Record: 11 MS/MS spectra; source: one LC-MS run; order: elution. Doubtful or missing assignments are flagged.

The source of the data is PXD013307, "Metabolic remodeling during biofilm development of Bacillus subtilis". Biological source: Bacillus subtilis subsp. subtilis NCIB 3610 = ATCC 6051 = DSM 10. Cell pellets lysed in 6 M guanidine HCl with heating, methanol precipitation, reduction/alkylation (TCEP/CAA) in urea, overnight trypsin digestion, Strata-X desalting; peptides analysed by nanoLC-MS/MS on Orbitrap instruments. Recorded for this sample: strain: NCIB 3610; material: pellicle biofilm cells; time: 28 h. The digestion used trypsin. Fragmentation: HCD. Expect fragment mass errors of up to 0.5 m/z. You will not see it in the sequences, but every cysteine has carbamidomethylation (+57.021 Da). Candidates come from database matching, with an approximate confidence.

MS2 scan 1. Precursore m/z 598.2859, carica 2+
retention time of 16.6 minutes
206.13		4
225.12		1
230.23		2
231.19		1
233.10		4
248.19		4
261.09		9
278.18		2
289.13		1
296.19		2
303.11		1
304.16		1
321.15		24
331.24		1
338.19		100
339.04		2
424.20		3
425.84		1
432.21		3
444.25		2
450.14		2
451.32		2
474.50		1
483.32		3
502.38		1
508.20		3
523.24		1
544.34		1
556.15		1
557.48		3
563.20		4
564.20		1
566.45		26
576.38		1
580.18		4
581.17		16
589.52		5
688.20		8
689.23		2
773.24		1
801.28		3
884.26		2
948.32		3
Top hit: TEDRADIM[Oxidation]TK, strong
Precursor mass error: +1.8 ppm | Cleavages seen: 4 of 9 | Order taken from the database: T1-E2, D3-D6, T9-K10
Explained peaks:
248.19 y2+
508.20 y4+
483.32 y8++
688.20 b6+
801.28 b7+
948.32 b8+
689.23 b6+ isotope

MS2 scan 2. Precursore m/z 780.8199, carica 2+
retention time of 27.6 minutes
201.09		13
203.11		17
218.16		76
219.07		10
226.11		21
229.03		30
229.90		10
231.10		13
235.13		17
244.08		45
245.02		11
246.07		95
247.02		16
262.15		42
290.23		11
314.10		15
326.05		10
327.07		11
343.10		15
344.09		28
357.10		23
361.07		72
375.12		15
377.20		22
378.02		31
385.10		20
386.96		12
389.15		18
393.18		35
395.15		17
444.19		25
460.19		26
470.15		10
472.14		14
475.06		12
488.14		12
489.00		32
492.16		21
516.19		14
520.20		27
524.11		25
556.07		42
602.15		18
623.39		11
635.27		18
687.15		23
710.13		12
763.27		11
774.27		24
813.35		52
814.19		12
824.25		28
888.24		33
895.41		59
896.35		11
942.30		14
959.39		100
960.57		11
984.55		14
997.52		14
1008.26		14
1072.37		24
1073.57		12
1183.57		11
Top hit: NMDQIANSYM[Oxidation]DDK, very strong
Precursor mass error: +1.3 ppm | Cleavages seen: 10 of 12 | Order taken from the database: N1-M2, D12-K13
Explained peaks:
262.15 y2+
377.20 y3+
524.11 y4+
687.15 y5+
774.27 y6+
888.24 y7+
959.39 y8+
1072.37 y9+
246.07 b2+
361.07 b3+
489.00 b4+
602.15 b5+
942.30 y8-NH3+
229.03 b2-NH3+
343.10 b3-H2O+
344.09 b3-NH3+
472.14 b4-NH3+
218.16 a2+
960.57 y8+ isotope

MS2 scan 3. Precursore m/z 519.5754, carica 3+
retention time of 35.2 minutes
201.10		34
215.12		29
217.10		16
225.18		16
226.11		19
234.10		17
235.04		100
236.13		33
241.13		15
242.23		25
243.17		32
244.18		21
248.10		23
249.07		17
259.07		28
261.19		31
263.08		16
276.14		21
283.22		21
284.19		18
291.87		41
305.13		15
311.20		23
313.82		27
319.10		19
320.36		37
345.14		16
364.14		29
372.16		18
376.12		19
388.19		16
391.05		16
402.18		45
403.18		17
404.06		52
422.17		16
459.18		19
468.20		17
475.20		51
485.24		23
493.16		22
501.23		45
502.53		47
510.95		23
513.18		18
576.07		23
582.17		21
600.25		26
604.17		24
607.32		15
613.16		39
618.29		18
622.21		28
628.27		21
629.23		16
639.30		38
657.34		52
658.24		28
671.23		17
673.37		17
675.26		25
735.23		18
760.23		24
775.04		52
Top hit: EEYAELFGPTTGDK, very strong
Precursor mass error: +0.1 ppm | Cleavages seen: 9 of 13 | Order taken from the database: G12-K14
Explained peaks:
319.10 y3+
261.19 y5++
618.29 y6+
675.26 y7+
468.20 y9++
259.07 b2+
422.17 b3+
493.16 b4+
622.21 b5+
735.23 b6+
475.20 b4-H2O+
604.17 b5-H2O+
639.30 b12-H2O++

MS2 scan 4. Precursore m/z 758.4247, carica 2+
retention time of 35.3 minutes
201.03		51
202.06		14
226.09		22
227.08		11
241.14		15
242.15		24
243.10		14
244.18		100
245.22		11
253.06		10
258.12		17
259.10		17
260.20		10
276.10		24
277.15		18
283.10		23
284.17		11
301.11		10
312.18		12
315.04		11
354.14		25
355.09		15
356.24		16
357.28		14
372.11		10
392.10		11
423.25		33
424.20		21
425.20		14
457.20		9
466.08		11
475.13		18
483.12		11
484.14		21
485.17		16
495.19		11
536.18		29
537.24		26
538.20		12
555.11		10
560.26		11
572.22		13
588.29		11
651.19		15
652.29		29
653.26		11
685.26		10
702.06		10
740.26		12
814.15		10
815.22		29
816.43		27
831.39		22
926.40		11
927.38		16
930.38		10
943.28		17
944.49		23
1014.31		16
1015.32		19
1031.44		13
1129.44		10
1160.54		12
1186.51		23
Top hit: IKNEAEPLTYIPK, very strong
Precursor mass error: +0.3 ppm | Cleavages seen: 6 of 12 | Order taken from the database: A5-E6, P7-I11, P12-K13
Explained peaks:
244.18 y2+
831.39 y7+
1031.44 y9+
1160.54 y10+
702.06 y12++
242.15 b2+
356.24 b3+
685.26 b6+
226.09 y2-H2O+
457.20 a4+

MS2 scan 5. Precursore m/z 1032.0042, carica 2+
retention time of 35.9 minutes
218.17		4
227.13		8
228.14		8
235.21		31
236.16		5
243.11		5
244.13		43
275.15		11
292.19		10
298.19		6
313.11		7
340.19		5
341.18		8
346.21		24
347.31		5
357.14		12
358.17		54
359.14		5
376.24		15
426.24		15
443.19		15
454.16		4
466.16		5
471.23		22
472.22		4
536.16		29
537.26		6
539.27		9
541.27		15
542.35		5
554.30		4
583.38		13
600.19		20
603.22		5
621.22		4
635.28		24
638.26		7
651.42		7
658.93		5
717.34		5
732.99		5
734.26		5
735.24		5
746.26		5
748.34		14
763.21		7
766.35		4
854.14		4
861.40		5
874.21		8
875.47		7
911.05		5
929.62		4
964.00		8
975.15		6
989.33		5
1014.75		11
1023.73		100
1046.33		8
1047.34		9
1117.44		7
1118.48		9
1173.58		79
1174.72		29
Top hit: HPEASVIVLAGDMSDQHTR, strong
Precursor mass error: +1.8 ppm | Cleavages seen: 8 of 18 | Order taken from the database: H1-P2, E3-V6, V8-L9, M13-D15, Q16-R19
Explained peaks:
541.27 y4+
874.21 y7+
989.33 y8+
1046.33 y9+
1117.44 y10+
235.21 b2+
621.22 b6+
734.26 b7+
638.26 y5-H2O+
346.21 b3-H2O+
603.22 b6-H2O+
542.35 y4+ isotope

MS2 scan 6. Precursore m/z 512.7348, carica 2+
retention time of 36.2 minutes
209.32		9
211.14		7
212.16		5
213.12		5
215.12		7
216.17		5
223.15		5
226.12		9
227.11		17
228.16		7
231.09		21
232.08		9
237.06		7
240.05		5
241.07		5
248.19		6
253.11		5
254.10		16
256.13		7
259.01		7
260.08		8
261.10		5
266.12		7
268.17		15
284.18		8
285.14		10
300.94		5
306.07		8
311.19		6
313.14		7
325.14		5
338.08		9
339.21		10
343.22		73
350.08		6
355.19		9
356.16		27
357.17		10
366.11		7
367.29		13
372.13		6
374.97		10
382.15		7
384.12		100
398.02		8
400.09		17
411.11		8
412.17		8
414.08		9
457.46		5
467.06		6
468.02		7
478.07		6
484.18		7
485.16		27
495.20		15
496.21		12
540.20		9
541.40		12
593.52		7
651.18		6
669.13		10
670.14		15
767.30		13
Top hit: [Gln->pyro-Glu]-QFPEEYTK, very strong
Precursor mass error: +0.1 ppm | Cleavages seen: 5 of 7 | Order taken from the database: Q1-F2, T7-K8
Explained peaks:
248.19 y2+
411.11 y3+
540.20 y4+
669.13 y5+
384.12 y6++
259.01 b2+
356.16 b3+
485.16 b4+
651.18 y5-H2O+
241.07 b2-H2O+
338.08 b3-H2O+
339.21 b3-NH3+
467.06 b4-H2O+
231.09 a2+ or y2-NH3+

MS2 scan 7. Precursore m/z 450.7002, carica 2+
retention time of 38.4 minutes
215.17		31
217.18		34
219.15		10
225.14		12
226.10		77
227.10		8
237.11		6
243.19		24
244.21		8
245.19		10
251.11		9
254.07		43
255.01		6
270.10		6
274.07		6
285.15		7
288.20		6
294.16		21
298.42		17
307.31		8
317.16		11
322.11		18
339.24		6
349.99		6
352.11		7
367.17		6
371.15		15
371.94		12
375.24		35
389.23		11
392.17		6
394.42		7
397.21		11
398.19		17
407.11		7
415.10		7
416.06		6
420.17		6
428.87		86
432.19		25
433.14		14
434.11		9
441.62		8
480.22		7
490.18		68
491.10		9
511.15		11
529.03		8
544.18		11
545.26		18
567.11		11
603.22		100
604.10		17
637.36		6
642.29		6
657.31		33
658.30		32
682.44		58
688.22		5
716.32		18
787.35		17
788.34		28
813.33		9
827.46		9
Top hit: SMDSWFK, strong
Precursor mass error: +1.2 ppm | Cleavages seen: 5 of 6 | Order taken from the database: F6-K7
Explained peaks:
294.16 y2+
480.22 y3+
567.11 y4+
682.44 y5+
813.33 y6+
219.15 b2+

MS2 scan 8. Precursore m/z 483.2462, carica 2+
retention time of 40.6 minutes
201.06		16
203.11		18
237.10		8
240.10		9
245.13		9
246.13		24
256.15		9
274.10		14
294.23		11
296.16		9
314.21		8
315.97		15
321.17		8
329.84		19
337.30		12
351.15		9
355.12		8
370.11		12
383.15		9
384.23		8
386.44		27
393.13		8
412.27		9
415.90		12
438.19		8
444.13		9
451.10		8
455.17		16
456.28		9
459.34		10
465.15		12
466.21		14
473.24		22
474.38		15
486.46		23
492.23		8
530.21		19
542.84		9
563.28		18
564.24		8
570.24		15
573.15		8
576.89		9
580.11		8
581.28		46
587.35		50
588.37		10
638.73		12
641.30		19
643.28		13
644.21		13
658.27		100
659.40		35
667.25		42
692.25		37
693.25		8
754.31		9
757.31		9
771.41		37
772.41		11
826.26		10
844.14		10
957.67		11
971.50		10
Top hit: SWEAVFAR, strong
Precursor mass error: +1.2 ppm | Cleavages seen: 4 of 7 | Order taken from the database: S1-W2, F6-R8
Explained peaks:
393.13 y3+
492.23 y4+
563.28 y5+
692.25 y6+
274.10 b2+
573.15 b5+
256.15 b2-H2O+
246.13 y2+ or a2+
564.24 y5+ isotope
693.25 y6+ isotope

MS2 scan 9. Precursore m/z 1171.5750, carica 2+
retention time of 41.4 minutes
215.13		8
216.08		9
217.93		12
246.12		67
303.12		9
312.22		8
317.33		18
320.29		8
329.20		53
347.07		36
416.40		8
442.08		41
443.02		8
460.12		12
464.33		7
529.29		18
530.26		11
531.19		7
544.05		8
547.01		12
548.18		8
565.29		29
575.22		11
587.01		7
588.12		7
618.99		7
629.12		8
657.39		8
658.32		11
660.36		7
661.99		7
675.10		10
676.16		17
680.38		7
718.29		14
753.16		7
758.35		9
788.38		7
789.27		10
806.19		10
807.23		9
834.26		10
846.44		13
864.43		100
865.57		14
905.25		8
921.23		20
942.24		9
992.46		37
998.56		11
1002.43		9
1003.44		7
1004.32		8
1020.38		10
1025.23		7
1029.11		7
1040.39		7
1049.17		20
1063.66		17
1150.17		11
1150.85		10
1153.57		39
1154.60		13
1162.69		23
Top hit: NMTLSQMDVATSAKPSDTFAVK, very strong
Precursor mass error: +2.6 ppm | Cleavages seen: 12 of 21 | Order taken from the database: N1-T3, S5-M7, A10-S12, P15-S16, F19-A20, V21-K22
Explained peaks:
246.12 y2+
464.33 y4+
565.29 y5+
680.38 y6+
864.43 y8+
992.46 y9+
1063.66 y10+
661.99 y13++
998.56 y19++
347.07 b3+
460.12 b4+
806.19 b7+
921.23 b8+
1020.38 b9+
846.44 y8-H2O+
329.20 b3-H2O+
442.08 b4-H2O+
529.29 b5-H2O+
657.39 b6-H2O+
658.32 b6-NH3+
789.27 b7-NH3+
1002.43 b9-H2O+
217.93 a2+
1049.17 y20++ or b20++
1162.69 parent-H2O++
865.57 y8+ isotope

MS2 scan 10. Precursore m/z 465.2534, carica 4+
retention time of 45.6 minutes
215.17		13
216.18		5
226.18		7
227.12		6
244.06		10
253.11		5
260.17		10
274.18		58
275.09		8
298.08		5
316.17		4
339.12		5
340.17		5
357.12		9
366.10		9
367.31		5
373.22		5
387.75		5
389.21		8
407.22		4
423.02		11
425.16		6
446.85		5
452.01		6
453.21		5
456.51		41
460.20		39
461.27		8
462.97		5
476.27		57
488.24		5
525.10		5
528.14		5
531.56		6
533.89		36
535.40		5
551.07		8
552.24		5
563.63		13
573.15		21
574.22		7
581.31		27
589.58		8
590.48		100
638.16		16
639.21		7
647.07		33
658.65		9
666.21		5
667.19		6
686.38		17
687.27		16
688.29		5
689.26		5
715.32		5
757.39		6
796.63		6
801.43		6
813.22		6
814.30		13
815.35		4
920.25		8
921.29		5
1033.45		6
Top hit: AVPSMPDVHHVSLDLLK, strong
Precursor mass error: +1.4 ppm | Cleavages seen: 8 of 16 | Order taken from the database: A1-V2, P3-P6, H10-L13, L16-K17
Explained peaks:
260.17 y2+
373.22 y3+
488.24 y4+
462.97 y8++
531.56 y9++
581.31 y10++
638.16 y11++
563.63 y15+++
533.89 b15+++

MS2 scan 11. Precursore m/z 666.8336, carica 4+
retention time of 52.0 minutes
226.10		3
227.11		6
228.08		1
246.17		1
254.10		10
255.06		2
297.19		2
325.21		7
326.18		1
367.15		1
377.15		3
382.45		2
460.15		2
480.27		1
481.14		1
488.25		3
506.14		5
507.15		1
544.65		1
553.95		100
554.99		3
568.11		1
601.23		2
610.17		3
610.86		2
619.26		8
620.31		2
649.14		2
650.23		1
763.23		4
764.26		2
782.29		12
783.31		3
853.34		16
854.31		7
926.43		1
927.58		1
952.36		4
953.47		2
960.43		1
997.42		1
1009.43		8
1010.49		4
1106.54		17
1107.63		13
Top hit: IQHPVAAENVFGMCIAYPNTYIR, weak
Explained peaks:
226.10 y3++
763.23 y6+
382.45 y6++
853.34 y14++
764.26 y6+ isotope